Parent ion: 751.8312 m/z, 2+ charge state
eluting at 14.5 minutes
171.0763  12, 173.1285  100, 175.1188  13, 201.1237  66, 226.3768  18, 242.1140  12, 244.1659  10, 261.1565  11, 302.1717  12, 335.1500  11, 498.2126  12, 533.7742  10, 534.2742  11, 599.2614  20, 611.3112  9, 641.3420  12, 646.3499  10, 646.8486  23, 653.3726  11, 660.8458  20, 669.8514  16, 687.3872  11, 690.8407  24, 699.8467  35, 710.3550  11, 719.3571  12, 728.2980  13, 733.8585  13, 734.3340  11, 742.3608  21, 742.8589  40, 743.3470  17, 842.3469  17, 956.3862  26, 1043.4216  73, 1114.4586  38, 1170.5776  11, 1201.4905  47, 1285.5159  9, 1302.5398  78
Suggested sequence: TVTSASNNETYC(+57.02)R
Probability: 99%
Monoisotopic mass: 1501.6467 Da; Precursor error: +0.7 ppm; Intensity explained: 58%; Cleavages seen: 11 of 12; Source protein: Atypical chemokine receptor 3 (ACKR3, P25106); Species: Homo sapiens; Residues the ladder does not order: T1-V2
Peak labels:
173.13,a2
175.12,y1
201.12,b2
302.17,b3
335.15,y2
498.21,y3
599.26,y4
728.30,y5
842.35,y6
956.39,y7
1043.42,y8
1114.46,y9
1201.49,y10
1285.52,y11-NH3
1302.54,y11

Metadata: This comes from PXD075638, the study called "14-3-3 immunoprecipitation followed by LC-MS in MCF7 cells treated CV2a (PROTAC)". Organism of origin: Homo sapiens. The study tests whether a molecular glue-based PROTAC (CV2a), linking a 14-3-3/ERα stabilizer to a VHL ligand, stabilizes the 14-3-3/ERα complex in cells. MCF7 cells were treated with vehicle (DMSO) or 10 µM CV2a for 6 or 24 h, and endogenous 14-3-3 was immunoprecipitated and its interactors were profiled by label-free LC-MS/MS. Experimental condition: strain: MCF7; material: cells; extract: pan-14-3-3 immunoprecipitation. Digest: trypsin. Tandem mass spectra were obtained on Orbitrap Exploris 480 by means of HCD fragmentation.